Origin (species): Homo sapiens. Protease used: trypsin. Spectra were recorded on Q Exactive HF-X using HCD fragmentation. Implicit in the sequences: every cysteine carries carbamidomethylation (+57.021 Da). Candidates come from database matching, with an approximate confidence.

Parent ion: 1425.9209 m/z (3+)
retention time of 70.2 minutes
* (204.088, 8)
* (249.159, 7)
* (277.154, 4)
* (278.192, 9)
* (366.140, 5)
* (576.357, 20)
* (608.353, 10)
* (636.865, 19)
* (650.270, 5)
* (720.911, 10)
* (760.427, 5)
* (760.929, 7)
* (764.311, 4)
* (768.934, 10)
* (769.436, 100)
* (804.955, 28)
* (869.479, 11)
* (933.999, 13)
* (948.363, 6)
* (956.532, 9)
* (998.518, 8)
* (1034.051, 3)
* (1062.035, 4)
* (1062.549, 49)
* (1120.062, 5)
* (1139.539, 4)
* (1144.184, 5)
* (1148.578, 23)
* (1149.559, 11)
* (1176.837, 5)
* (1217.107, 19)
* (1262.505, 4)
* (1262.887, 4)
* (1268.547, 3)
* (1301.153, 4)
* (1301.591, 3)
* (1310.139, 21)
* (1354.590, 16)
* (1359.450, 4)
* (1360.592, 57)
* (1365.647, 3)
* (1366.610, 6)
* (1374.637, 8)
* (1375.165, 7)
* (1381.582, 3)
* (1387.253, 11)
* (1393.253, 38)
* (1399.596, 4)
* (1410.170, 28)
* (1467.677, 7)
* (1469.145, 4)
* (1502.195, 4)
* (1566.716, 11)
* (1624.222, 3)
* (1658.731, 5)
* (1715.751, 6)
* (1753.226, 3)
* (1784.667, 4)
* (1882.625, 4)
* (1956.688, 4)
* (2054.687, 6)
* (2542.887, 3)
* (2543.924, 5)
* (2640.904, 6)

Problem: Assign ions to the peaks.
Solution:
y(6): 576.357
y(10): 956.532
y(12)++ +PR(+6.02): 608.353
y(13)++ +G: 636.865
y(15)++ +PA: 720.911
y(16)++ +P: 769.436
y(17)++ +A: 804.955
y(18)++ +E: 869.479
y(19)++ +E: 933.999
y(20)++ +E: 998.518
y(21)++ +A: 1034.051
y(22)++ +G: 1062.549
y(23)++ +D: 1120.062
y(24)++ +G: 1148.578
y(25)++ +H: 1217.107
y(27)++ +GE: 1310.139
y(28)++ +E: 1374.637
y(29)++ +A: 1410.170
y(30)++ +D: 1467.677
b(2) +YL: 277.154
b(5) +EED: 650.270
b(6) +N: 764.311
y(16)-H2O++: 760.427
y(16)-NH3++: 760.929
y(28)-H2O++: 1365.647
y(31)-H3PO4++: 1502.195
y(32)-H3PO4++: 1566.716
y(33)-H3PO4++: 1624.222
b(8)-H3PO4: 948.363
b(16)-H3PO4: 1882.625
b(18)-H3PO4: 2054.687
b(24)-H3PO4: 2640.904
a(2): 249.159
p-H3PO4+++: 1393.253

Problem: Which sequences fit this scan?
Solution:
1. YLEEDNS(+79.97)DES(+79.97)DAEGEHGDGAEEEAPPAGPR(+6.02)PGPEPAGLGR(+6.02) (0.99)

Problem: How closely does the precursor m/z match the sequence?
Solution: The calculated m/z is 1425.9161, so the error is +3.3 ppm.

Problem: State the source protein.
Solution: Protein unc-93 homolog B1 (UNC93B1, Q9H1C4), residues 541 to 580.

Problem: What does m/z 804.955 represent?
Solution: The signal at m/z 804.955 is annotated y(17)++: the last 17 residues (APPAGPRPGPEPAGLGR), charge 2+.

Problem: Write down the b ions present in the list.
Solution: b2, b5 and b6.